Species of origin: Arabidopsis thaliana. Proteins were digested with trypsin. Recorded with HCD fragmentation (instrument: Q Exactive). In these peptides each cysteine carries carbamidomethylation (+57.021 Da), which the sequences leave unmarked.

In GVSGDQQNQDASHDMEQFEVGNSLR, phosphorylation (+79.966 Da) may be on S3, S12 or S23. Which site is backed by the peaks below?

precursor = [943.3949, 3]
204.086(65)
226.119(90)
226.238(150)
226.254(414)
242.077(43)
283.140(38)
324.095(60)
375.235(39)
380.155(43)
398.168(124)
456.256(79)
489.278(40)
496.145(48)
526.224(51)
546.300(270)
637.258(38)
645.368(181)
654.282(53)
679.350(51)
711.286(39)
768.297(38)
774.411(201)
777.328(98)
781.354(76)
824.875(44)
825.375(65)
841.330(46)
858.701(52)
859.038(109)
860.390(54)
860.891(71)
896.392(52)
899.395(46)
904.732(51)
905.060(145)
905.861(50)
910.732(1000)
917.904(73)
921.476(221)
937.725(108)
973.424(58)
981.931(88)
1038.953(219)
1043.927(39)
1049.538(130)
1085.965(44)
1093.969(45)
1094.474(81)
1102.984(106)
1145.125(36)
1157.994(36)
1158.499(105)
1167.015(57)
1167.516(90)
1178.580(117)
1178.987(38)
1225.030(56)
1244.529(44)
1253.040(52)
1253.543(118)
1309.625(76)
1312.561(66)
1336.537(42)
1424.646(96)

The modification resides on S3; written in full, GVS[+79.9663]GDQQNQDASHDMEQFEVGNSLR. y17(2+) at 981.931, y18(2+) at 1038.953 and y19(2+) at 1102.984 will fit S3 but will not fit S12. The ion evidence from y5 at 546.300, y8 at 921.476 and y18(2+) at 1038.953 matches a modified S3 and not a modification on S23.

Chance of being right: 0.99
Annotated peaks:
  910.732 parent-H3PO4(3+)
  546.300 y5
  921.476 y8
  1038.953 y18(2+)
  774.411 y7
  645.368 y6
  1049.538 y9
  398.168 b5-H3PO4
  1253.543 y22(2+) M+1
  1178.580 y10
  1102.984 y19(2+)
  1158.499 y20-NH3(2+)
  1424.646 y12
  226.119 b3-H3PO4
  1167.516 y20(2+) M+1
  981.931 y17(2+)
  1094.474 y19-NH3(2+)
  781.354 y13(2+)
  1309.625 y11
  917.904 y16(2+)
  860.891 y15(2+) M+1
  825.375 y14(2+) M+1
  324.095 b3
  973.424 y17-NH3(2+)
  1167.015 y20(2+)
  860.390 y15(2+)
  654.282 b7-H3PO4
  1253.040 y22(2+)
  896.392 b9-H3PO4
  526.224 b6-H3PO4
  496.145 b5
  841.330 b16-H3PO4(2+)
  824.875 y14(2+)
  1244.529 y22-NH3(2+)
  1336.537 y23(2+)
  489.278 y4
  375.235 y3
  711.286 b14-H3PO4(2+)
  283.140 b4-H3PO4